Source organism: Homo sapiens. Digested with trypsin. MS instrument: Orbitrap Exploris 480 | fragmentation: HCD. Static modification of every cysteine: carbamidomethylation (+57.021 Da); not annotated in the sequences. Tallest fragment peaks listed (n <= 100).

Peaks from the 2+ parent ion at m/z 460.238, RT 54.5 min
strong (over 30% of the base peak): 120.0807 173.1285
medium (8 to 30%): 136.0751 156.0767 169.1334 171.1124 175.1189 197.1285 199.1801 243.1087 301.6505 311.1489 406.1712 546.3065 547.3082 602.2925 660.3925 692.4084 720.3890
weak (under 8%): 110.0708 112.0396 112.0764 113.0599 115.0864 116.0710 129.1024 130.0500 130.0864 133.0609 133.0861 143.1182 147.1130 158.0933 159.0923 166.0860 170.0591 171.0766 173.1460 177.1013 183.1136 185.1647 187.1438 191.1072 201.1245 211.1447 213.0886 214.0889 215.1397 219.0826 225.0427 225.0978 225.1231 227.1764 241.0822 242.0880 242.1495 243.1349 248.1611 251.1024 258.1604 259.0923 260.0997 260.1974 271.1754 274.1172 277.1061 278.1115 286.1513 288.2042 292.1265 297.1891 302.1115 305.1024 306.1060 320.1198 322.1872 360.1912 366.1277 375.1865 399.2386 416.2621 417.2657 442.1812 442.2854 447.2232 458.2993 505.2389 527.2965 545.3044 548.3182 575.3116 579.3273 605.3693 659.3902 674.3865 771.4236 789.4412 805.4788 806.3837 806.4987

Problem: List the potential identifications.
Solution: LGFPVYSH
Probability correct: 0.99

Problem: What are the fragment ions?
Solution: y1 at 156.08; y2 at 243.11; y3 at 406.17; y4 at 505.24; y5 at 602.29; y5 2+ at 301.65; y6 2+ at 375.19; y7 at 806.38; b2 at 171.11; y2-H2O at 225.10; a2 at 143.12; int(PVY) at 360.19; int(PVYS) at 447.22; imm. H at 110.07; imm. F at 120.08; imm. Y at 136.08

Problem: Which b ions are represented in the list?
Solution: b2.

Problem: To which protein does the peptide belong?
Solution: Glycine N-acyltransferase (GLYAT, Q6IB77), residues 257 to 264.

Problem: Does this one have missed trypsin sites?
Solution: None were missed.